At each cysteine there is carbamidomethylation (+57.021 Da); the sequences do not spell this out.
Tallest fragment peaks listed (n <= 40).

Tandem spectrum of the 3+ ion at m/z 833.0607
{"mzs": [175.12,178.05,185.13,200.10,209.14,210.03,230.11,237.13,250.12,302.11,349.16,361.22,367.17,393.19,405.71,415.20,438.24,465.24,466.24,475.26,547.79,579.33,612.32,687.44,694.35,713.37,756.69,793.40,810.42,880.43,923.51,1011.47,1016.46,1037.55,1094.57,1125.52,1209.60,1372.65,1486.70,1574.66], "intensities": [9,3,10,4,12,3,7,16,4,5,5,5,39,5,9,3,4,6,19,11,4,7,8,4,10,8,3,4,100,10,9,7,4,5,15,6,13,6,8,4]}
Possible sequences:
1. TQHVLDWMNYDGNLPTHNSVR, 0.99
Monoisotopic mass: 2496.1604 Da
Explained intensity: 92%
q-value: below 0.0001
Protein: Uncharacterized protein (LtaPh_3629800, A0A640KV11)
Protein positions: 281-301
Precursor neutral mass: 2496.160 Da
Stretches of unproven order: T1-Q2, S19-V20
Assigned peaks: 810.42 y7, 367.17 b3, 466.24 b4, 237.13 internal-HV, 1094.57 y10, 1209.60 y11, 209.14 internal-HV-CO, 475.26 y4, 694.35 b6, 880.43 b7, 405.71 y7²⁺, 923.51 y8, 175.12 y1, 713.37 y6, 612.32 y5, 1486.70 y13, 1011.47 b8, 230.11 b2, 579.33 b5, 1125.52 b9, 465.24 internal-HVLD, 1372.65 y12, 302.11 internal-DW, 361.22 y3, 1037.55 y9, 349.16 b3-H2O, 438.24 a4, 1574.66 b13, 1016.46 y17²⁺, 793.40 y7-NH3, 547.79 y10²⁺, 415.20 internal-LDW, 756.69 y19³⁺

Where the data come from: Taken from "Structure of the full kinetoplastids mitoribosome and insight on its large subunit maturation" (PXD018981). The study's record names Leishmania tarentolae and Trypanosoma cruzi cruzi. The digesting enzyme was trypsin. Fragmentation was carried out by HCD, with Q Exactive as the instrument.